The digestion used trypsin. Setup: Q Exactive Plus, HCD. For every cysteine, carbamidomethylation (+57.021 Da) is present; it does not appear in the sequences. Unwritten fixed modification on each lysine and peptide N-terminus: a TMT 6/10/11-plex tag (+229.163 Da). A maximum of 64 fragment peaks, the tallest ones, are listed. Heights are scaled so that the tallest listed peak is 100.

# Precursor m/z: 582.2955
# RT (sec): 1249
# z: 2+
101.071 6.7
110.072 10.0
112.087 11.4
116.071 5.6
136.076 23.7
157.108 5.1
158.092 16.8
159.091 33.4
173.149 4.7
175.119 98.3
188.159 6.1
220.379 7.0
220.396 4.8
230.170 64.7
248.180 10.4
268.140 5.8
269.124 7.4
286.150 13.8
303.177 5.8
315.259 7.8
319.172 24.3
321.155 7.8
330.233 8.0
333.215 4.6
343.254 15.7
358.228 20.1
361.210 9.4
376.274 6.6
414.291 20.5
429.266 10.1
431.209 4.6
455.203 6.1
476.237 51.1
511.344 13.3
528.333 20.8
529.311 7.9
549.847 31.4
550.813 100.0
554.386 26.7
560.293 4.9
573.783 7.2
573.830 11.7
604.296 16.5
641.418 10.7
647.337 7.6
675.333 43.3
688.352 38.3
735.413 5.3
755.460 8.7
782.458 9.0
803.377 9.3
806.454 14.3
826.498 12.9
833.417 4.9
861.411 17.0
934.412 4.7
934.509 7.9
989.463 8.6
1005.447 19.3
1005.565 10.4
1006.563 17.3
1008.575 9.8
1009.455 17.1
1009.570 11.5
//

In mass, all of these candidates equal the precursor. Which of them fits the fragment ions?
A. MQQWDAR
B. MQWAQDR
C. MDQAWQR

Answer: C
Matched fragment ions of the b and y series: 5 for A, 5 for B and 11 for C.

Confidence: 99%
Marked peaks:
| m/z | ion |
|---|---|
| 101.071 | imm. Q |
| 112.087 | imm. R-NH3 |
| 157.108 | y1-H2O |
| 158.092 | y1-NH3 |
| 159.091 | imm. W |
| 175.119 | y1 |
| 230.170 | intact tag |
| 286.150 | y2-NH3 |
| 303.177 | y2 |
| 333.215 | a1 |
| 361.210 | b1 |
| 476.237 | b2 |
| 560.293 | y4 |
| 573.783 | p-NH3^2 |
| 604.296 | b3 |
| 647.337 | a4 |
| 675.333 | b4 |
| 688.352 | y5 |
| 803.377 | y6 |
| 833.417 | a5 |
| 861.411 | b5 |
| 989.463 | b6 |